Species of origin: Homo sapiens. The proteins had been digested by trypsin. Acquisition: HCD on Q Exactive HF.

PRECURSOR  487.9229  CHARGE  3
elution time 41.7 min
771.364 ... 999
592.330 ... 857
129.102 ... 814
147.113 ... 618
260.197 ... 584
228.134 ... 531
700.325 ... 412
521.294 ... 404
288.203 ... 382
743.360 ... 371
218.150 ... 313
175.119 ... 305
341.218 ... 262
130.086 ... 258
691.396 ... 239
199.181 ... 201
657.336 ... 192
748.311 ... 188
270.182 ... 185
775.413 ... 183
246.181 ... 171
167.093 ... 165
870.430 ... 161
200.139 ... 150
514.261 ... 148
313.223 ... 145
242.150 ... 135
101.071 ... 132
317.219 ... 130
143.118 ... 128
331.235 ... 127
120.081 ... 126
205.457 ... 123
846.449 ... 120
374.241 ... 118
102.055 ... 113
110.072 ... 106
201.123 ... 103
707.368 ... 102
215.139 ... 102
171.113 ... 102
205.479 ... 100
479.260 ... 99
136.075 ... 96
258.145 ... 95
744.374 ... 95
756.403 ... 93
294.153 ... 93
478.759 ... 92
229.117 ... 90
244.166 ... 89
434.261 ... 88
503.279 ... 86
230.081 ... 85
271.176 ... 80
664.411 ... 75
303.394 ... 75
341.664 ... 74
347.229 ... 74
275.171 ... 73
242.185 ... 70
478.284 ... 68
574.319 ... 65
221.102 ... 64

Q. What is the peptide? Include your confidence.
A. IREDEGAVASSTVK
Assignment confidence: confident, 99%

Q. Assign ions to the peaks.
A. 147.113 [y1]; 246.181 [y2]; 347.229 [y3]; 434.261 [y4]; 521.294 [y5]; 592.330 [y6]; 691.396 [y7]; 514.261 [b4]; 700.325 [b6]; 771.364 [b7]; 870.430 [b8]; 129.102 [y1-H2O]; 130.086 [y1-NH3]; 503.279 [y5-H2O]; 574.319 [y6-H2O]; 341.664 [b6-H2O++]; 228.134 [int GAV]; 242.150 [int AVA]; 258.145 [int VAS]; 102.055 [immonium E]

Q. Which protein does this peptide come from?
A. CXXC-type zinc finger protein 1 (CXXC1, Q9P0U4), residues 254 to 267.

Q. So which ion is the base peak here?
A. The peak at m/z 771.364 is b7: the first 7 residues (IREDEGA), charge 1+.

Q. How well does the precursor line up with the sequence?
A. Calculated m/z: 487.9230; error: -0.1 ppm.